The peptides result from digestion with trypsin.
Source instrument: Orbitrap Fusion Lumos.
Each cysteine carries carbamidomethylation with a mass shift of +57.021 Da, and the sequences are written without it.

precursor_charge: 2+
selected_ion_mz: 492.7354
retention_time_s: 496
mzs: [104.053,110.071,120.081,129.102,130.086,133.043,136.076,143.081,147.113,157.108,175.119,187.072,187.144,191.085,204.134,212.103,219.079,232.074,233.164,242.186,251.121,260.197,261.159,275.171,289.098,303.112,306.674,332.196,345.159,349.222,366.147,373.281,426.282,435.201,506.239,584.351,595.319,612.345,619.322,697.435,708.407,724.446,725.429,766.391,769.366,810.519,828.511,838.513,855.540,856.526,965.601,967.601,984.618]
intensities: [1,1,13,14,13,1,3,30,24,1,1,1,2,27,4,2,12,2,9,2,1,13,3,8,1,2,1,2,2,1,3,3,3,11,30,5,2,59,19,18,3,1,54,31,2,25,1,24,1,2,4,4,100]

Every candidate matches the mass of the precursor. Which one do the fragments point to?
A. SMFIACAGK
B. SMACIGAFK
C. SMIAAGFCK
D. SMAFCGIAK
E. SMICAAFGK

A

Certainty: 99%
Assigned peaks: y7+ (766.391), y5+ (506.239), a2+ (191.085), y1+ (147.113), y6+ (619.322), y1-H2O+ (129.102), y1-NH3+ (130.086), imm F (120.081), b2+ (219.079), y4+ (435.201), y3+ (275.171), y2+ (204.134), b3+ (366.147), internal FIA (332.196), internal IAC (345.159), internal ACA (303.112), internal CAG (289.098), imm C(cam) (133.043), imm M (104.053)